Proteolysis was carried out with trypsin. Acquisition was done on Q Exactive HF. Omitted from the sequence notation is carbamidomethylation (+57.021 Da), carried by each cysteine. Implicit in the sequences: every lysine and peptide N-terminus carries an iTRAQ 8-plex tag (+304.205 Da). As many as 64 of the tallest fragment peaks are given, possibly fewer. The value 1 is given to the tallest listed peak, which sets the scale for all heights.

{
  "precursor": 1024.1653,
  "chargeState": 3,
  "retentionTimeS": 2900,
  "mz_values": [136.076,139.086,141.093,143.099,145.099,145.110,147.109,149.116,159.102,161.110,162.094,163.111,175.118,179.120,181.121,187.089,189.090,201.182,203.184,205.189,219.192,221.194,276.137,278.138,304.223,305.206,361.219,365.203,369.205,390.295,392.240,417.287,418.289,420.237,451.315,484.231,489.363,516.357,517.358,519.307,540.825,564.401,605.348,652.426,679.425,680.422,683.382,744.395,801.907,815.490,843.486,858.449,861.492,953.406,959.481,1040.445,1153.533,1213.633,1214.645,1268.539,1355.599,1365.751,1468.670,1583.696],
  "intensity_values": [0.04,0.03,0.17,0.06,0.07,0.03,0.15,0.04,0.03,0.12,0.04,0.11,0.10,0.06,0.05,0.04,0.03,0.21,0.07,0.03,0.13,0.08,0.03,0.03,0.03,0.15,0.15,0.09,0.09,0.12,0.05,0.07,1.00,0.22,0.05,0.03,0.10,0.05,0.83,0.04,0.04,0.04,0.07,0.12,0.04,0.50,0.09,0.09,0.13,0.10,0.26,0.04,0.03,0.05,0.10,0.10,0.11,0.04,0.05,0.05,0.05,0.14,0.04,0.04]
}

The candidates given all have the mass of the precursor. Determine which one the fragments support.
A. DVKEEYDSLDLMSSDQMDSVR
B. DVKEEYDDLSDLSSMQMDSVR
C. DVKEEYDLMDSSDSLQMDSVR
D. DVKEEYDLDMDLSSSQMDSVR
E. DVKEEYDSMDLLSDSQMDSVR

Candidate B, DVKEEYDDLSDLSSMQMDSVR. Matched b and y ions per candidate: 9 for A, 16 for B, 8 for C, 10 for D and 8 for E.

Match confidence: 0.99
What each peak is:
| m/z | ion |
|---|---|
| 175.118 | y1 |
| 361.219 | y3 |
| 953.406 | y8 |
| 1040.445 | y9 |
| 1153.533 | y10 |
| 1355.599 | y12 |
| 1468.670 | y13 |
| 1583.696 | y14 |
| 420.237 | b1 |
| 519.307 | b2 |
| 540.825 | b4++ |
| 605.348 | b5++ |
| 744.395 | b7++ |
| 801.907 | b8++ |
| 858.449 | b9++ |
| 959.481 | b11++ |
| 392.240 | a1 |
| 136.076 | imm(Y) |